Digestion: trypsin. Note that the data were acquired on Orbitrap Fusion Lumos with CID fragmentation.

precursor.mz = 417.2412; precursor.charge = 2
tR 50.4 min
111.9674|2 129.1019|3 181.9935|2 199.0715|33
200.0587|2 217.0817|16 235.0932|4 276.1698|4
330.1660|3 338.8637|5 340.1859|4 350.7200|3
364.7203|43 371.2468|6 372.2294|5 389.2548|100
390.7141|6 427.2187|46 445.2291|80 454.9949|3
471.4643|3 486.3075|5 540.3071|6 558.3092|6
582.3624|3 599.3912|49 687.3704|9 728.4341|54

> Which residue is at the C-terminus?
S, that is, serine.

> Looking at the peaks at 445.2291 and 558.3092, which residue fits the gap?
Gap 113.0801: leucine or isoleucine (L/I), residue mass 113.0841.

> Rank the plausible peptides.
KFLPLES (confident, 98%)

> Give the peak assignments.
389.2548 [b3], 445.2291 [y4], 728.4341 [b6], 599.3912 [b5], 427.2187 [y4-H2O], 364.7203 [b6^2], 217.0817 [y2-H2O], 687.3704 [y6-H2O], 371.2468 [b3-H2O], 540.3071 [y5-H2O], 558.3092 [y5], 372.2294 [b3-NH3], 486.3075 [b4], 235.0932 [y2], 340.1859 [int. PLE], 276.1698 [b2], 582.3624 [b5-NH3], 330.1660 [y3-H2O]

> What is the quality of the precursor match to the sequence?
-1.9 ppm, based on a calculated m/z of 417.2420.

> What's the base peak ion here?
The identity of the m/z 389.2548 peak is b3: the first 3 residues (KFL), charge 1+.

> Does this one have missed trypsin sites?
1: after K1.